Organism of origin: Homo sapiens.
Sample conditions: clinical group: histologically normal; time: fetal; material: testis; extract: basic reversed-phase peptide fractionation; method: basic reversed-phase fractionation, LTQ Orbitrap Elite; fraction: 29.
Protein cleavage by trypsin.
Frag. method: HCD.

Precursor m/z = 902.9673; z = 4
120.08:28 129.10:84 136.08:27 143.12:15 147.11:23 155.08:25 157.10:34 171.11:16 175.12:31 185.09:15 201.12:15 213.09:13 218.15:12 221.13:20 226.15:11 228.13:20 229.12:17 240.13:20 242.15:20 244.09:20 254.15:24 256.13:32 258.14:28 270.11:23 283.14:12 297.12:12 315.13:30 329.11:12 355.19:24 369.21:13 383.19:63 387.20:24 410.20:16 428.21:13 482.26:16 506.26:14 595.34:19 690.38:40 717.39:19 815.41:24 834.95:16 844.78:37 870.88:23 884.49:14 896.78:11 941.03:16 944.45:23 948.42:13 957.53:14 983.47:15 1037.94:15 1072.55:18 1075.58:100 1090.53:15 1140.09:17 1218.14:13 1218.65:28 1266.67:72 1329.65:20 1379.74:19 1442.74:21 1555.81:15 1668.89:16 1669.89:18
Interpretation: (+43.01)-ITFTGEADQAPGVEPGDIVLLLQEKEHEVFQR
Confidence: confident, 99%
Modifications: carbamylation on the N-terminus
Elemental formula: C160H250N42O53
Theoretical neutral mass: 3607.8158 Da
Precursor mass error: +6.7 ppm
Explained intensity: 68%
Backbone bonds with an ion: 17 of 31
From protein: DnaJ homolog subfamily A member 2 (DNAJA2, O60884)
Protein positions: 231-262
Organism: Homo sapiens
Fragment annotation:
mz,ion
175.12,y1
815.41,y6
944.45,y7
1072.55,y8
1329.65,y10
1442.74,y11
1555.81,y12
1668.89,y13
834.95,y13++
884.49,y14++
941.03,y15++
1075.58,y18++
717.39,y18+++
1140.09,y19++
1218.14,y21++
1266.67,y22++
844.78,y22+++
157.10,b1
258.14,b2
506.26,b4
240.13,b2-H2O
387.20,b3-H2O
129.10,a1
155.08,PG internal
201.12,VE-CO internal
229.12,VE internal
242.15,LQ internal
244.09,DQ internal
254.15,PGV internal
270.11,PGD internal
315.13,ADQ internal
383.19,PGVE internal
482.26,PGDIV internal
595.34,PGDIVL internal
120.08,imm F
1218.65,y21++ iso1
1669.89,y13 iso1